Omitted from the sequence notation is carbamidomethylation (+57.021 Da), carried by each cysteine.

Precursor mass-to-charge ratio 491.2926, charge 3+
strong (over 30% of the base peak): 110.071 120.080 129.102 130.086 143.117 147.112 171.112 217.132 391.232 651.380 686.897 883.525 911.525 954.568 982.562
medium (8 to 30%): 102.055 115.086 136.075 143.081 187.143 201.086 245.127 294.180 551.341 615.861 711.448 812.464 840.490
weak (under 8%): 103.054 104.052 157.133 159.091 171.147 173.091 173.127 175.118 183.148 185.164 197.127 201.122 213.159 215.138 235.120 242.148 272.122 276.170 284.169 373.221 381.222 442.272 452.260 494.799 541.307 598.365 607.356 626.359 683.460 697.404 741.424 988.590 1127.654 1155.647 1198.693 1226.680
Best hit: VAAEIARLTGVPFK (99%)
Modifications: none | Elemental formula: C68H114N18O18 | Calculated mass: 1470.8558 Da | Precursor mass error: +0.1 ppm | Matched intensity: 72% | Bonds covered: 9 of 13
Fragment assignments: immonium E = 102.055, int. AA-CO = 115.086, immonium F = 120.080, y1-H2O = 129.102, y1-NH3 = 130.086, int. AA = 143.081, a2 = 143.117, y1 = 147.112, b2 = 171.112, int. AE-CO = 173.091, int. LT-CO = 187.143, int. VP = 197.127, int. AE = 201.086, int. LT = 215.138, int. PF-CO = 217.132, b3 = 242.148, int. PF = 245.127, int. AAE = 272.122, y2-H2O = 276.170, y2 = 294.180, y3-H2O = 373.221, y3 = 391.232, int. ARLT = 442.272, y9 2+ = 494.799, y10 2+ = 551.341, y11 2+ = 615.861, y12 2+ = 651.380, y13 2+ = 686.897, a10 = 954.568, b10 = 982.562, y9 = 988.590

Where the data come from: Proteolytic enzyme: trypsin. For these measurements the instrument was Q Exactive Plus and fragmentation was done by HCD.